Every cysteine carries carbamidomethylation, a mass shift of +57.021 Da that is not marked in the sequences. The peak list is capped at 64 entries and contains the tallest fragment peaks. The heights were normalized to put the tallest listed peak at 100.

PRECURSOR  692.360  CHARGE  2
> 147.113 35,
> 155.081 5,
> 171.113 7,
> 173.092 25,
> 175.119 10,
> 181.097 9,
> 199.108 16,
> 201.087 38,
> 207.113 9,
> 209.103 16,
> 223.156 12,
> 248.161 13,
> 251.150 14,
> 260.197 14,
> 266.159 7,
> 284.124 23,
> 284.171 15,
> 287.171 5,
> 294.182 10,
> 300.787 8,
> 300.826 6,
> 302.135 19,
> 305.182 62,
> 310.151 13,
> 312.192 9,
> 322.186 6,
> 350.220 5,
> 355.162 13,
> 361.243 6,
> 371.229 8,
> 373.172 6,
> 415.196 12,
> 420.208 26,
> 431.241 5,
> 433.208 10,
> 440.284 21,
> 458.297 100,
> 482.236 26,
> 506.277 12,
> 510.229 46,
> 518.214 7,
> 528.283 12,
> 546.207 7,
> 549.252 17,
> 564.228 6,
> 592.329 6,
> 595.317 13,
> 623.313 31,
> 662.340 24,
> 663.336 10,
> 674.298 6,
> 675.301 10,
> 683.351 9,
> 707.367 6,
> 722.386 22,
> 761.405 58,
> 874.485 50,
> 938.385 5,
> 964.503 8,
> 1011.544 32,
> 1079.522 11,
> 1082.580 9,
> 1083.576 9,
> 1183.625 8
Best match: AQ(deam)TAHIVLEDGTK
Estimated probability: 98%
Formula: C59H98N16O22; Calculated mass: 1382.7042 Da; Matched intensity: 66%; Cleavages seen: 11 of 12; Protein: Carbamoyl-phosphate synthase [ammonia], mitochondrial (Cps1, P07756); Location: 43-55; Taxon: Rattus norvegicus
Peak assignments: 147.113: y1, 173.092: a2, 201.087: b2, 209.103: int AH, 223.156: int HI-CO, 248.161: y2, 251.150: int HI, 284.124: b3-H2O, 287.171: y3-H2O, 302.135: b3, 305.182: y3, 310.151: int TAH, 322.186: int AHI, 350.220: int HIV, 355.162: b4-H2O, 373.172: b4, 420.208: y4, 482.236: a5, 506.277: y9^2, 510.229: b5, 549.252: y5, 595.317: a6, 623.313: b6, 662.340: y6, 683.351: prec-H2O^2, 722.386: b7, 761.405: y7, 874.485: y8, 964.503: b9, 1011.544: y9, 1079.522: b10, 1082.580: y10, 1083.576: y10 M+1, 1183.625: y11

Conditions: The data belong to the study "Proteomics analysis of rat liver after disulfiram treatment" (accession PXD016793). Derived from Rattus norvegicus. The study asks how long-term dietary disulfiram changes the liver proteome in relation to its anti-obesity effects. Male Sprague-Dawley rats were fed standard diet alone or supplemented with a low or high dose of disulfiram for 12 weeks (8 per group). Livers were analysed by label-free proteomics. Experimental condition: strain: Sprague-Dawley; material: liver; treatment: disulfiram; dose: 100 mg/kg body weight; medium: standard diet; time: 12 weeks. The proteins were cleaved with trypsin. The measurements used Q Exactive as the mass spectrometer and HCD for fragmentation.